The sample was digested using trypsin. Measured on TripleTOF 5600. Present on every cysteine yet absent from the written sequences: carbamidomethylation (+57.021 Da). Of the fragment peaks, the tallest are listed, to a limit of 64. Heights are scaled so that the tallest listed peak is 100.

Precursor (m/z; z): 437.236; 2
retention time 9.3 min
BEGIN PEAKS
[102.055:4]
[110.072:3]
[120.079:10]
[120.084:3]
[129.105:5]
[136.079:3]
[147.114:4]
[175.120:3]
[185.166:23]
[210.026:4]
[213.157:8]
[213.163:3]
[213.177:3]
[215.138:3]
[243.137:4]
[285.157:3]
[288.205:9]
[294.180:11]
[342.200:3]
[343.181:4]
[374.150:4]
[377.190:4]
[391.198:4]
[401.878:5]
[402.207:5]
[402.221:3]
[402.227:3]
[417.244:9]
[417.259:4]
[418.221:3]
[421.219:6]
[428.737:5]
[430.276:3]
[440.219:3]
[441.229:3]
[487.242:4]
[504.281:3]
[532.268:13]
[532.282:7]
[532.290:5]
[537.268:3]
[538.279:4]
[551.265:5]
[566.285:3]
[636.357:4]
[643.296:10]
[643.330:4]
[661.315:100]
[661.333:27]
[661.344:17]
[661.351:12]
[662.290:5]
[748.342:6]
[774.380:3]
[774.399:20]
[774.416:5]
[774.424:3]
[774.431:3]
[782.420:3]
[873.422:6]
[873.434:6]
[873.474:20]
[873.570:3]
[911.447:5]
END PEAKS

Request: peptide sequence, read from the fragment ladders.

Precursor neutral mass is 872.457 Da (m/z 437.236, charge state 2+).

The y-ion series, read from the C-terminus, with a start of 19.018 (water plus a proton):
y1 175.120: +156.102 = R
y2 288.205: +113.085 = L/I
y3 417.244: +129.039 = E
y4 532.268: +115.024 = D
y5 661.315: +129.047 = E
y6 774.399: +113.084 = L/I
The gap from the last y ion to the whole peptide (MH+) is 99.07, which corresponds to V

b ions: N-terminus first, starting mass one proton (1.007):
b2 213.157: +212.150 = a gap that could be L/I + V
b3 342.200: +129.043 = E

Matched to VIEDELR, 872.460 Da calc. These steps cannot tell L from I.

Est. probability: 99%
Ion assignments: immonium E (102.055) | y1 (175.120) | a2 (185.166) | b2 (213.157) | y2 (288.205) | b3 (342.200) | y3 (417.244) | y4 (532.268) | y5-H2O (643.296) | y5 (661.315) | y6 (774.399)